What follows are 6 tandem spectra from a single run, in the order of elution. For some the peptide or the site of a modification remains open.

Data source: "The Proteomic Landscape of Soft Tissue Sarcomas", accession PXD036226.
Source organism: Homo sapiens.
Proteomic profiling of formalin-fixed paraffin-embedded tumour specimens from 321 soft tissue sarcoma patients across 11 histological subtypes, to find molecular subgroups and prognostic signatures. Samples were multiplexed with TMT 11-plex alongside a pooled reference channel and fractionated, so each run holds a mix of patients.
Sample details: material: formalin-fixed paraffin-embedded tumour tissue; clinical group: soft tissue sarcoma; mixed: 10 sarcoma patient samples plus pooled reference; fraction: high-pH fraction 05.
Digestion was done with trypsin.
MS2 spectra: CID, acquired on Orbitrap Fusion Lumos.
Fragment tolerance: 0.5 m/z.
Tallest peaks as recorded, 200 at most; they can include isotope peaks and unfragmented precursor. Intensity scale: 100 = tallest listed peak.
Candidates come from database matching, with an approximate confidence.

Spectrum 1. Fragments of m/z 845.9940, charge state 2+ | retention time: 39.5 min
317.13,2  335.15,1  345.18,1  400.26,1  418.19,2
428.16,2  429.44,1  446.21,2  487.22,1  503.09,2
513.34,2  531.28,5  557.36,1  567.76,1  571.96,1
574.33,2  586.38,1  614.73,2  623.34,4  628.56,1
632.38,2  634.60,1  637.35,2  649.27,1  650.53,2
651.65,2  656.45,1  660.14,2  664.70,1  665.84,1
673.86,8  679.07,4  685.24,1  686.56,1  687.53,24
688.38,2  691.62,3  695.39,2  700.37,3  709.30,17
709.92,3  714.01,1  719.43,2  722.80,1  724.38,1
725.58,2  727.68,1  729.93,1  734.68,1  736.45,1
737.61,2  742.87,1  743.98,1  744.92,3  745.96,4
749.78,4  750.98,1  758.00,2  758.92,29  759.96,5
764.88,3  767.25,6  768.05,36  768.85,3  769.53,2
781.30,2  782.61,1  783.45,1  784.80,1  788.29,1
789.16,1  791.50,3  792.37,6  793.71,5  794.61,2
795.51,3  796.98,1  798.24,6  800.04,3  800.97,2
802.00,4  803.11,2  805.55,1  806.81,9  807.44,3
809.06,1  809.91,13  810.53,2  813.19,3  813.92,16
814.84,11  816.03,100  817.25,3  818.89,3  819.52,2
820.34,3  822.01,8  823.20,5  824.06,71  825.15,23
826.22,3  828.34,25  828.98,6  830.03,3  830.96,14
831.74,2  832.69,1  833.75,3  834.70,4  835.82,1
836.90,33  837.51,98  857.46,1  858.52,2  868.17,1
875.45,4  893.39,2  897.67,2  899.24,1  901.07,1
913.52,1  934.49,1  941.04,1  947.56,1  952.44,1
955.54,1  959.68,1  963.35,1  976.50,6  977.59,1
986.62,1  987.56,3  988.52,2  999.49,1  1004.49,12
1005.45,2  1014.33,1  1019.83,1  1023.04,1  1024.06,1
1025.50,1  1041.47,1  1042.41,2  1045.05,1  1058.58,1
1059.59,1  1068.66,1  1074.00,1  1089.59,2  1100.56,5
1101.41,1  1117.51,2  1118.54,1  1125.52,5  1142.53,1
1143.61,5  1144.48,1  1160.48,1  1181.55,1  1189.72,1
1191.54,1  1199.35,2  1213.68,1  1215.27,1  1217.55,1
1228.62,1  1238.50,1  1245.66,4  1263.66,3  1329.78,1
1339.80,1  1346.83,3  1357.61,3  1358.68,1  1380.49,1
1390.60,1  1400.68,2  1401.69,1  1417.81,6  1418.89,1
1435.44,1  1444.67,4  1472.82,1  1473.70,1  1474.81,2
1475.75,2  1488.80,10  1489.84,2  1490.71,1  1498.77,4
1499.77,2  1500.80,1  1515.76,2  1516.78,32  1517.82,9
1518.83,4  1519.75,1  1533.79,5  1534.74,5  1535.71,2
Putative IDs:
  [TMT6plex]-STITSREIQTAVR (confidence 0.99)
Explained intensity: 35%; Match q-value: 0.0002; Observed mass: 1689.973 Da
Fragment annotation:
m/z 816.03: y7+
m/z 836.90: precursor-H2O++
m/z 1516.78: b12+
m/z 758.92: b12++
m/z 687.53: y6+
m/z 709.30: b11++
m/z 1004.49: b7+
m/z 1488.80: a12+
m/z 1517.82: b12+ iso1
m/z 1417.81: b11+
m/z 531.28: b3+
m/z 1100.56: b8-NH3+
m/z 1143.61: y10-NH3+
m/z 1245.66: b9+
m/z 875.45: b6+
m/z 1498.77: b12-H2O+
m/z 987.56: b7-NH3+
m/z 1346.83: b10+
m/z 1357.61: y12-NH3+
m/z 1400.68: b11-NH3+
m/z 1117.51: b8+
m/z 632.38: b4+
m/z 428.16: y4-H2O+
m/z 418.19: b2+
m/z 719.43: b5+
m/z 513.34: b3-H2O+
m/z 688.38: y6+ iso1
m/z 988.52: b7-NH3+ iso1
m/z 1005.45: b7+ iso1
m/z 1144.48: y10-NH3+ iso1
m/z 1101.41: b8-NH3+ iso1
m/z 1118.54: b8+ iso1
m/z 1418.89: b11+ iso1
m/z 1401.69: b11-NH3+ iso1
m/z 1358.68: y12-NH3+ iso1

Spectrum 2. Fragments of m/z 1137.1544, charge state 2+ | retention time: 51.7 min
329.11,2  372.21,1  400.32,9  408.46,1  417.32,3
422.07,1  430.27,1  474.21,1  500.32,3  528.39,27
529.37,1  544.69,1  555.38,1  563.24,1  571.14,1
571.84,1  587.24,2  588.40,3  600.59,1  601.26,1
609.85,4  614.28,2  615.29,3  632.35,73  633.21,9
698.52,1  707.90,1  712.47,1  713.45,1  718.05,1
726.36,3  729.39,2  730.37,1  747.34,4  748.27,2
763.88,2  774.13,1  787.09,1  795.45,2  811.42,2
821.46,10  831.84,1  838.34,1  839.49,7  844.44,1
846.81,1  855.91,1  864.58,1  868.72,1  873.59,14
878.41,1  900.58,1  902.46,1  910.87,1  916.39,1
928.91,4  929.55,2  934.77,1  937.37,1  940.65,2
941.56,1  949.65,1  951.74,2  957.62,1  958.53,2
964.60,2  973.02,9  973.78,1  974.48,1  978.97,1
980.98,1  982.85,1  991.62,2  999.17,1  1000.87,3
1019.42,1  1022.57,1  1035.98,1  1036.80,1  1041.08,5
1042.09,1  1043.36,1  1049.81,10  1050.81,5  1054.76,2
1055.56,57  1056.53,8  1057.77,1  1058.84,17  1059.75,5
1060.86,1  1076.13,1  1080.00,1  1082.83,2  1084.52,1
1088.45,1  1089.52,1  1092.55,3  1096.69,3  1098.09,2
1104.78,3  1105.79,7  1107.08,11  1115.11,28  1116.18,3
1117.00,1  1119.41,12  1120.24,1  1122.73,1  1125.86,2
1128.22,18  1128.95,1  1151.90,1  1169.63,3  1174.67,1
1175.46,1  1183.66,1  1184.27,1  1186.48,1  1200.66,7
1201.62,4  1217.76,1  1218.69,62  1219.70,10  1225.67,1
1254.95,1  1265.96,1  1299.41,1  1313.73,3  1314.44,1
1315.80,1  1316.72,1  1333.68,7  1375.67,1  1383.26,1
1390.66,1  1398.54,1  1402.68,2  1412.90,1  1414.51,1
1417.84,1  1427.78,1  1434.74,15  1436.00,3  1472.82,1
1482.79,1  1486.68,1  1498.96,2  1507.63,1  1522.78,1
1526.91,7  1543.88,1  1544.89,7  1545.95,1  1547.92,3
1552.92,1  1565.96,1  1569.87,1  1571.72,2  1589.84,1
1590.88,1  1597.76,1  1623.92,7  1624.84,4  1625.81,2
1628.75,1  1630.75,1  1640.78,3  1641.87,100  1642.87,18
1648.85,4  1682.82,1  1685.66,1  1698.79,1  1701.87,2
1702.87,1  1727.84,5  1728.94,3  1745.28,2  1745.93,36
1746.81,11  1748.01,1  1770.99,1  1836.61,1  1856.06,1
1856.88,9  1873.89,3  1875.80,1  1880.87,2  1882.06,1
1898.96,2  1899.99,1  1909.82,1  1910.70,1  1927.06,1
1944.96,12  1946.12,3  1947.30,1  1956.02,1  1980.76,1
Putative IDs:
  [TMT6plex]-VAQPTITDNK[TMT6plex]DGTVTVR (confidence 0.99)
Explained intensity: 67%; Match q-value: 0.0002; Protein: Filamin-A (FLNA, P21333); Observed mass: 2272.294 Da
Fragment annotation:
m/z 1641.87: b11+
m/z 632.35: y6+
m/z 1218.69: y9+
m/z 1055.56: b8+
m/z 1745.93: y14+
m/z 528.39: b3+
m/z 1128.22: precursor-H2O++
m/z 1642.87: b11+ iso1
m/z 1434.74: y11+
m/z 873.59: y14++
m/z 1944.96: y16+
m/z 1746.81: y14+ iso1
m/z 821.46: b6-H2O+
m/z 1219.70: y9+ iso1
m/z 1856.88: y15-NH3+
m/z 633.21: y6+ iso1
m/z 973.02: y16++
m/z 400.32: b2+
m/z 1056.53: b8+ iso1
m/z 839.49: b6+
m/z 1200.66: y9-H2O+
m/z 1526.91: b10+
m/z 1333.68: y10+
m/z 1623.92: b11-H2O+
m/z 1727.84: y14-H2O+
m/z 747.34: y7+
m/z 609.85: y9++
m/z 1648.85: y13+
m/z 1547.92: y12+
m/z 1946.12: y16+ iso1
m/z 1104.78: y8+
m/z 500.32: a3+
m/z 726.36: b5+
m/z 1873.89: y15+
m/z 615.29: y6-NH3+
m/z 1169.63: b9+
m/z 614.28: y6-H2O+
m/z 1498.96: a10+
m/z 748.27: y7+ iso1
m/z 529.37: b3+ iso1

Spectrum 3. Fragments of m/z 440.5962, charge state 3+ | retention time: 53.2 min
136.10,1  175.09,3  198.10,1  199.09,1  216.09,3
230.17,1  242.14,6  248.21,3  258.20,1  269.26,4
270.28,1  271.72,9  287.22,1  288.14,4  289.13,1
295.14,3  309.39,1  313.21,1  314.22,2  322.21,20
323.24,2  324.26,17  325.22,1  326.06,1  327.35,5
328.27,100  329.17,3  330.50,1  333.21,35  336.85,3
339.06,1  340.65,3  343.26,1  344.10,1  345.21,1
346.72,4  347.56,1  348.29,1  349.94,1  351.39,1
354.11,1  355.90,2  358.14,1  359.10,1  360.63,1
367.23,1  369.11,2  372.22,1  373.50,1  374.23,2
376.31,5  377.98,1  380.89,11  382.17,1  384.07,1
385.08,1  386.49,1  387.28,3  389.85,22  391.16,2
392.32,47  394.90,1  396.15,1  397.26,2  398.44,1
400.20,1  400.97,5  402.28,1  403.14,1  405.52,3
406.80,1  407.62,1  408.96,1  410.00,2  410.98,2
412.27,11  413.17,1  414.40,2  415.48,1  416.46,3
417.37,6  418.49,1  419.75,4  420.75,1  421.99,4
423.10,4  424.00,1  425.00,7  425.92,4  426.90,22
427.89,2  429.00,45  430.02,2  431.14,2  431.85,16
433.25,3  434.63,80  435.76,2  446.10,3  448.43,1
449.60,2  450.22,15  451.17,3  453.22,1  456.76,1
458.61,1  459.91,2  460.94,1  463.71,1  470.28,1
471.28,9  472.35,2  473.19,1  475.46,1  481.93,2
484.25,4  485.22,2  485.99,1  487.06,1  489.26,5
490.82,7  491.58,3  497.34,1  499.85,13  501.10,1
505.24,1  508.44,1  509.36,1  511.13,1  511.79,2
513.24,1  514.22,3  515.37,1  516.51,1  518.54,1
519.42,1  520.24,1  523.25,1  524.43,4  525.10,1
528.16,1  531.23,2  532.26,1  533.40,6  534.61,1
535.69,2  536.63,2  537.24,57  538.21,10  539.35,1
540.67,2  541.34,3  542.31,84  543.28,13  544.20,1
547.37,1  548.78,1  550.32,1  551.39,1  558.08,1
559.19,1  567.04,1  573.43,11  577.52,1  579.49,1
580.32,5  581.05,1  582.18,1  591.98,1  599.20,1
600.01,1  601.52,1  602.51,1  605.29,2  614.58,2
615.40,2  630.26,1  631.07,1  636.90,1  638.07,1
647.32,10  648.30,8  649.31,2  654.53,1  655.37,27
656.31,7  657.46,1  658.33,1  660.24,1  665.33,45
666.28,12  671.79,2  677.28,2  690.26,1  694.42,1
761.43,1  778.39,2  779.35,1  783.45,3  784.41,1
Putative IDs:
  [TMT6plex]-AAVAIQSQFR (confidence 0.99)
Explained intensity: 65%; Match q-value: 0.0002; Protein: Calmodulin regulator protein PCP4 (PCP4, P48539); Observed mass: 1318.767 Da
Fragment annotation:
m/z 328.27: b5++
m/z 542.31: b4+
m/z 434.63: precursor-H2O+++
m/z 537.24: y4+
m/z 392.32: b6++
m/z 665.33: y5+
m/z 333.21: y5++
m/z 655.37: b5+
m/z 389.85: y6++
m/z 426.90: b7-H2O++
m/z 322.21: y2+
m/z 324.26: y5-H2O++
m/z 450.22: y3+
m/z 543.28: b4+ iso1
m/z 499.85: b8++
m/z 666.28: y5+ iso1
m/z 573.43: b9++
m/z 380.89: y6-H2O++
m/z 538.21: y4+ iso1
m/z 647.32: y5-H2O+
m/z 471.28: b3+
m/z 271.72: b4++
m/z 656.31: b5+ iso1
m/z 451.17: y3+ iso1
m/z 175.09: y1+
m/z 783.45: b6+
m/z 472.35: b3+ iso1
m/z 784.41: b6+ iso1

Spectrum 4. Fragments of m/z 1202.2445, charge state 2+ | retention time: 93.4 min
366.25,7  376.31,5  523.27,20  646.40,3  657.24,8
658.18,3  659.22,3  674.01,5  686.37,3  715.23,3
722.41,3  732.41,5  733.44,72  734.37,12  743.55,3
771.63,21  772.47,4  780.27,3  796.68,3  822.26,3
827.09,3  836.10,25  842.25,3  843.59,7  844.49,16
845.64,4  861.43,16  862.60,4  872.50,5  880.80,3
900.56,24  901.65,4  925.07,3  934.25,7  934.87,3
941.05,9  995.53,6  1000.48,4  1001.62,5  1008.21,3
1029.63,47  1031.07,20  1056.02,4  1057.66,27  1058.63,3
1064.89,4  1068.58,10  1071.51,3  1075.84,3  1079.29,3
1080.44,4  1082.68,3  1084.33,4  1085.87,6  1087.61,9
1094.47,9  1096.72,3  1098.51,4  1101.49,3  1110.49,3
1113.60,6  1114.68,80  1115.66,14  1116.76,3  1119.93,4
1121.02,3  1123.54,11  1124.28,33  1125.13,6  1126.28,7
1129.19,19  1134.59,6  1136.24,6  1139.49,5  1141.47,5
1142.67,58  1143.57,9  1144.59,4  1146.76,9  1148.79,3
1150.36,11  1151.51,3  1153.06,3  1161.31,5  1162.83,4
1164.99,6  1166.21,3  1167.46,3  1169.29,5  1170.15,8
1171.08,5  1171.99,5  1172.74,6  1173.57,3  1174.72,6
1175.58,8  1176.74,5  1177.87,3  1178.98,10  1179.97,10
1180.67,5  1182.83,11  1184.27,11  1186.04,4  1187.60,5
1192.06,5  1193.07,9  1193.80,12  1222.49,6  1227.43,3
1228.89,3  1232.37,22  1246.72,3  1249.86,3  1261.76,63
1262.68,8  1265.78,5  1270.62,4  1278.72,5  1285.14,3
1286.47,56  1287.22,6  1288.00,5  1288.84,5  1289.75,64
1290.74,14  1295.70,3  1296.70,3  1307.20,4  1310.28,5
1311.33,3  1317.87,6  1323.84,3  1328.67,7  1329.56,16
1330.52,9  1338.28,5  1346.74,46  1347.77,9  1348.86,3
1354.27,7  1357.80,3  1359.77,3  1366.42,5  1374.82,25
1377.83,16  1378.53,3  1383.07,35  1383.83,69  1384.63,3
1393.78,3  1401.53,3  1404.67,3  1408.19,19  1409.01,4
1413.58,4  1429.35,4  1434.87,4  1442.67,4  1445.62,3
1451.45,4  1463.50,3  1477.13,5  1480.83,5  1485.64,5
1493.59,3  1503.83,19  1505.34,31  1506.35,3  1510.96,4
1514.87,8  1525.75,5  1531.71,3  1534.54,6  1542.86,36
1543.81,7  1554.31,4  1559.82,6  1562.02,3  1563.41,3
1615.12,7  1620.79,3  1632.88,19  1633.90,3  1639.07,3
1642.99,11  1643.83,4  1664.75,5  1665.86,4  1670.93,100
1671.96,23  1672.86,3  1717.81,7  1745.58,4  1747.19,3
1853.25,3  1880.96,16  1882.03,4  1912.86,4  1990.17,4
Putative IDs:
  [TMT6plex]-IAK[TMT6plex]EEIFGPVQPLFK[TMT6plex] (confidence 0.99)
Explained intensity: 50%; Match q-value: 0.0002; Protein: Aldehyde dehydrogenase X, mitochondrial (ALDH1B1, P30837); Observed mass: 2402.474 Da
Fragment annotation:
m/z 1670.93: b11+
m/z 1114.68: y8+
m/z 733.44: y4+
m/z 1289.75: b7+
m/z 1261.76: y9+
m/z 1142.67: b6+
m/z 1029.63: b5+
m/z 1346.74: b8+
m/z 1542.86: b10+
m/z 1057.66: y7+
m/z 836.10: b11++
m/z 1374.82: y10+
m/z 900.56: b4+
m/z 1671.96: b11+ iso1
m/z 771.63: b3+
m/z 1031.07: y14++
m/z 523.27: y2+
m/z 1503.83: y11+
m/z 1632.88: y12+
m/z 844.49: y5-NH3+
m/z 1880.96: b13+
m/z 861.43: y5+
m/z 1290.74: b7+ iso1
m/z 1115.66: y8+ iso1
m/z 734.37: y4+ iso1
m/z 1642.99: a11+
m/z 1193.07: precursor-H2O++
m/z 1347.77: b8+ iso1
m/z 941.05: b13++
m/z 1143.57: b6+ iso1
m/z 1262.68: y9+ iso1
m/z 1543.81: b10+ iso1
m/z 1001.62: a5+
m/z 376.31: y1+
m/z 845.64: y5-NH3+ iso1
m/z 1990.17: y13+
m/z 772.47: b3+ iso1
m/z 862.60: y5+ iso1
m/z 1882.03: b13+ iso1
m/z 901.65: b4+ iso1
m/z 1058.63: y7+ iso1
m/z 743.55: a3+
m/z 1633.90: y12+ iso1
m/z 1357.80: y10-NH3+

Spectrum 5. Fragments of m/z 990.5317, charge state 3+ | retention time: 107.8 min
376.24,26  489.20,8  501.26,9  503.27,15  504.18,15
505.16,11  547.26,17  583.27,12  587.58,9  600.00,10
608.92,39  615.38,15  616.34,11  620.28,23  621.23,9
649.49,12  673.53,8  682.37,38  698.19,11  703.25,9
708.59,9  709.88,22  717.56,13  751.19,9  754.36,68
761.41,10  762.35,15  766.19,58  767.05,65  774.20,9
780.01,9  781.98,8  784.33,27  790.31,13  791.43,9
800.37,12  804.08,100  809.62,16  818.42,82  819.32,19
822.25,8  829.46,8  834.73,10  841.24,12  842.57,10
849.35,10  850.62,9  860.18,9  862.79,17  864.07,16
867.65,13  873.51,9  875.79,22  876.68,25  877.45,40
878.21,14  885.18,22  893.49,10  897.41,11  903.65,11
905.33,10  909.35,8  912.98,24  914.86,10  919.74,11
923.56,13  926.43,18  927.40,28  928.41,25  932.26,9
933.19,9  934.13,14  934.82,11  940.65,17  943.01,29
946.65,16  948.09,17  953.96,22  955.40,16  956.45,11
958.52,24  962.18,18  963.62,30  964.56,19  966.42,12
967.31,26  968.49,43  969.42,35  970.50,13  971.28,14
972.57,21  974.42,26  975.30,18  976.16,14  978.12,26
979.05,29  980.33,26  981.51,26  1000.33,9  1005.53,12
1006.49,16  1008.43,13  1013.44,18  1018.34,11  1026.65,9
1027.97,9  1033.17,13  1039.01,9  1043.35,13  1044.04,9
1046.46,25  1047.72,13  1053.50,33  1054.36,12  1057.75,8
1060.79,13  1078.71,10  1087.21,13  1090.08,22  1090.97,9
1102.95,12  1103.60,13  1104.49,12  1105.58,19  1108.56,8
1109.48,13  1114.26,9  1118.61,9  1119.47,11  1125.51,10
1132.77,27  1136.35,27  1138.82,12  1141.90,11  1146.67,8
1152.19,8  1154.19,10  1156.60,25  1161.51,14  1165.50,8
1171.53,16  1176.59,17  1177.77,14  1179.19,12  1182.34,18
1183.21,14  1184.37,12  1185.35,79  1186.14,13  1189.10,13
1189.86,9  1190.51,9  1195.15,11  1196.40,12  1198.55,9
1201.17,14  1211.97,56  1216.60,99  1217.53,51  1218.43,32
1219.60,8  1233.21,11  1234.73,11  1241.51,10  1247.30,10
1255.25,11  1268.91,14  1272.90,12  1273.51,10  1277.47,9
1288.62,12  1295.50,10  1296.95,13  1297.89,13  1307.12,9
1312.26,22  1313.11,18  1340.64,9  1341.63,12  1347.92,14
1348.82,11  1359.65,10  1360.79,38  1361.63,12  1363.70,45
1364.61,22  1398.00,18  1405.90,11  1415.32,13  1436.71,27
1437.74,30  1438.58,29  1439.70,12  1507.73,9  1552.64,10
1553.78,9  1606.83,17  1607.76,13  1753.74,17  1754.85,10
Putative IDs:
  [TMT6plex]-GIGMGM[Oxidation]TVPISFAVFPNEDGSLQK[TMT6plex] (confidence 0.50)
  [TMT6plex]-GIGM[Oxidation]GMTVPISFAVFPNEDGSLQK[TMT6plex] (confidence 0.40)
Protein: Heme-binding protein 1 (HEBP1, Q9NRV9); Observed mass: 2968.573 Da
Fragment annotation (first sequence):
m/z 804.08: b14++
m/z 1216.60: y9+
m/z 754.36: b13++
m/z 1217.53: y9+ iso1
m/z 1363.70: y10+
m/z 877.45: b15++
m/z 608.92: y9++
m/z 682.37: y10++
m/z 1437.74: b12+ iso1
m/z 1436.71: b12+
m/z 376.24: y1+
m/z 1364.61: y10+ iso1
m/z 1606.83: b14+
m/z 1297.89: b23++
m/z 1047.72: b18++
m/z 1607.76: b14+ iso1
m/z 841.24: y13++
m/z 1005.53: y7+
m/z 1119.47: y8+
m/z 761.41: y5+
m/z 893.49: b7+
m/z 1507.73: b13+

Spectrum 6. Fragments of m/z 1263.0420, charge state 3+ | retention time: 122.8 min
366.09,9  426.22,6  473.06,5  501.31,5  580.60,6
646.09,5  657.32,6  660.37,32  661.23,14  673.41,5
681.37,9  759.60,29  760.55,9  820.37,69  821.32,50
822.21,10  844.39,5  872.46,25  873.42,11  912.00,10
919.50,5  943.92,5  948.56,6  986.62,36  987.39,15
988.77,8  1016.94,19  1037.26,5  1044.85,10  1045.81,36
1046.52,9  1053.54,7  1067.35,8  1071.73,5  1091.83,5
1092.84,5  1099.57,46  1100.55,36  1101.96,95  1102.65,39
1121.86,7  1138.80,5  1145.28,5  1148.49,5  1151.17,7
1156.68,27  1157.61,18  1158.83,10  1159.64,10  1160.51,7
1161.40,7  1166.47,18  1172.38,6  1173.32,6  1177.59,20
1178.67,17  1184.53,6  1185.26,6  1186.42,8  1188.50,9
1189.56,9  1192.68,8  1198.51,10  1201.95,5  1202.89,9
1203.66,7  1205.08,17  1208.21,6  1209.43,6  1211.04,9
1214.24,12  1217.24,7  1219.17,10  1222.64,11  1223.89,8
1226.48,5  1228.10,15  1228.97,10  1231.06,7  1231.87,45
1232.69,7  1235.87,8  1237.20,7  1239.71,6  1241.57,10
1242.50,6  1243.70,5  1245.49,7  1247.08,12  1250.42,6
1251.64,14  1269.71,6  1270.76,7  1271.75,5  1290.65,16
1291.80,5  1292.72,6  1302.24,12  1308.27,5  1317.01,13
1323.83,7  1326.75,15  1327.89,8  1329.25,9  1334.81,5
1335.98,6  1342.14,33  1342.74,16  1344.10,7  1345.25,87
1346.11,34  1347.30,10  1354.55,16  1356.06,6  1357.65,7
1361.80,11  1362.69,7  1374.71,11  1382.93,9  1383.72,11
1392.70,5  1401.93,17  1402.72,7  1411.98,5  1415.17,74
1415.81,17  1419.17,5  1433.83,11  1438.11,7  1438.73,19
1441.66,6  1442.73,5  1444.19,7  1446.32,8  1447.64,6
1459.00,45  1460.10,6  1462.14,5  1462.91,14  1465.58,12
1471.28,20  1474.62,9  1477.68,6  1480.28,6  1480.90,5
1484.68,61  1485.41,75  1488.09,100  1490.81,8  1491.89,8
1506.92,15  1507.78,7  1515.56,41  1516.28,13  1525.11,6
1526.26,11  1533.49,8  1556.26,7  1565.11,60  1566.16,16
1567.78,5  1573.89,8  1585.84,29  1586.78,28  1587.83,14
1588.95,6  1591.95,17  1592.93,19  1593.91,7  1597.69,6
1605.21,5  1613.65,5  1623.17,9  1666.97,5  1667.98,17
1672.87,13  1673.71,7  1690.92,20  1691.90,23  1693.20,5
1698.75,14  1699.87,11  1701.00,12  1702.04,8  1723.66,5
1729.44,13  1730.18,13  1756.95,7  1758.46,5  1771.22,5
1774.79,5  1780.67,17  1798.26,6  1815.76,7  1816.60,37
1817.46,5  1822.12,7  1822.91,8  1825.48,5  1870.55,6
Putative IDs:
  [TMT6plex]-TITDVINIGIGGSDLGPLMVTEALK[TMT6plex]PYSSGGPR (confidence 0.99)
Explained intensity: 28%; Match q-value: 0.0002; Protein: Glucose-6-phosphate isomerase (GPI, P06744); Observed mass: 3786.104 Da
Fragment annotation:
m/z 1101.96: y19++
m/z 820.37: y8+
m/z 1484.68: b25++
m/z 1099.57: b8+
m/z 986.62: b7+
m/z 1100.55: b8+ iso1
m/z 660.37: b4+
m/z 1585.84: b14+
m/z 1586.78: b14+ iso1
m/z 1156.68: b9+
m/z 872.46: b6+
m/z 1691.90: y14+ iso1
m/z 1177.59: y9+
m/z 1690.92: y14+
m/z 1592.93: y13+ iso1
m/z 1157.61: b9+ iso1
m/z 1178.67: y9+ iso1
m/z 1591.95: y13+
m/z 1290.65: y10+
m/z 1326.75: b11+
m/z 661.23: b4+ iso1
m/z 1672.87: y14-H2O+ or y31++
m/z 1730.18: b30++
m/z 873.42: b6+ iso1
m/z 1383.72: b12+
m/z 1361.80: y11+
m/z 681.37: y11++
m/z 1202.89: y21++
m/z 1573.89: y13-H2O+
m/z 1491.89: y12+ iso1
m/z 1327.89: b11+ iso1
m/z 1490.81: y12+
m/z 1362.69: y11+ iso1
m/z 1269.71: b10+
m/z 1291.80: y10+ iso1
m/z 1758.46: b31++